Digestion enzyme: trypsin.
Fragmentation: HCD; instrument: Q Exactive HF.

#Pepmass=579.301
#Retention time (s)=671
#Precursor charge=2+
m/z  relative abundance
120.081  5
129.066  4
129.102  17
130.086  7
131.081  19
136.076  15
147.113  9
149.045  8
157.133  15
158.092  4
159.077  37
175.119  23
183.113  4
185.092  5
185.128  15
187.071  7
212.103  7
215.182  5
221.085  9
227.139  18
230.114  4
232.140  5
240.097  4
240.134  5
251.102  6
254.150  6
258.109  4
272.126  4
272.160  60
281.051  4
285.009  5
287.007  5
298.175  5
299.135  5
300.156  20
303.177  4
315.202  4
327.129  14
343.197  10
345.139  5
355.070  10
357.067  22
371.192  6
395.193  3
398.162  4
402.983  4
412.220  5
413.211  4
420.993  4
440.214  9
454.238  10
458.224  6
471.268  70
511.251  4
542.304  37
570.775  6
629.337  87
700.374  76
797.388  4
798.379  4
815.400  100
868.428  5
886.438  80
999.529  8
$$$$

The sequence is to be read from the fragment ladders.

A precursor at m/z 579.301 with charge 2+ means a neutral mass of 1156.587 Da.

y series, reading in from the C-terminus, initial value water plus a proton (19.018):
y1 175.119: +156.101 = R
y2 232.140: +57.021 = G
y3 303.177: +71.037 = A
y5 471.268: +168.091 = a mass that would fit A + P
y6 542.304: +71.036 = A
y7 629.337: +87.033 = S
y8 700.374: +71.037 = A
y9 815.400: +115.026 = D
y10 886.438: +71.038 = A
y11 999.529: +113.091 = L/I
Subtract the last y ion from the whole peptide (MH+): 158.07 = a mass that would fit A + S, or G + T

b ions read from the N-terminal end; the starting point is a proton (1.007):
b2 159.077: +158.070 = a mass that would fit A + S, or G + T
b3 272.160: +113.083 = L/I
b4 343.197: +71.037 = A
b5 458.224: +115.027 = D

Putting the steps together: [158.070]LADASA[168.091]AGR. This is not a full sequence. I and L are not distinguished.

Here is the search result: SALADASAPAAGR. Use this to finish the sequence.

SA weighs 158.069, for the gap of 158.070.
PA weighs 168.090, for the gap of 168.091.
The whole peptide comes to 1156.584 Da, against 1156.587 measured.

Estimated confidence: very high, 99%
Assigned peaks:
y1	175.119
y2	232.140
y3	303.177
y5	471.268
y6	542.304
y7	629.337
y8	700.374
y9	815.400
y10	886.438
y11	999.529
b2	159.077
b3	272.160
b4	343.197
b5	458.224
y1-NH3	158.092
y5-NH3	454.238
y9-H2O	797.388
y9-NH3	798.379
y10-H2O	868.428
b3-H2O	254.150
b5-H2O	440.214
b6-H2O	511.251
a2	131.081
a4	315.202
AG internal	129.066
AL-CO internal	157.133
AL internal	185.128
AD internal	187.071
ASA-H2O internal	212.103
ASA internal	230.114
APA internal	240.134
ADA internal	258.109
LAD internal	300.156
ADAS internal	345.139
ALAD internal	371.192